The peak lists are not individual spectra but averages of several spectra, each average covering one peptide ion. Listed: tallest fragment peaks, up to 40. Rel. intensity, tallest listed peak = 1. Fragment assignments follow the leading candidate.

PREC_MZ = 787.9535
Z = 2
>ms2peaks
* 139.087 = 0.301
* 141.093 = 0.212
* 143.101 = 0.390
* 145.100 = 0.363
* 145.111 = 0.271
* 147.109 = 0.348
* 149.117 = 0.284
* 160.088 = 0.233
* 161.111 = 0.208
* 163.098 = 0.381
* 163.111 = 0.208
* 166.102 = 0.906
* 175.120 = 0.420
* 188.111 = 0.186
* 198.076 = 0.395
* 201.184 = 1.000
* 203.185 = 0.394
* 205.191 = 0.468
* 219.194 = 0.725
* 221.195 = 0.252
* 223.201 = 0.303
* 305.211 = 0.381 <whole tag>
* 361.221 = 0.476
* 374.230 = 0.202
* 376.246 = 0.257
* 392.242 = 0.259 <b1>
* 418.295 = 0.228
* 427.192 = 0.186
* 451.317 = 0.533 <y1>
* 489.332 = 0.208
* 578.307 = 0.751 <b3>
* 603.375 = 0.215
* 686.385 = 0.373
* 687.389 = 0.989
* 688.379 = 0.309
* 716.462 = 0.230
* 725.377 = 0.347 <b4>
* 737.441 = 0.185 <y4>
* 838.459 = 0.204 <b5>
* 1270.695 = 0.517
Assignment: (itraq8)-SADFLNTAK(itraq8) - near certain, 99%
Mods: an iTRAQ 8-plex tag on the N-terminus and an iTRAQ 8-plex tag on K9 | Calculated monoisotopic mass: 1573.8925 Da | Explained intensity: 18% | Protein: Protein YceI (yceI, P0A8X2) | Residues the ladder does not order: A2-D3, N6-A8

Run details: Sample: Escherichia coli. Fragmentation technique: HCD.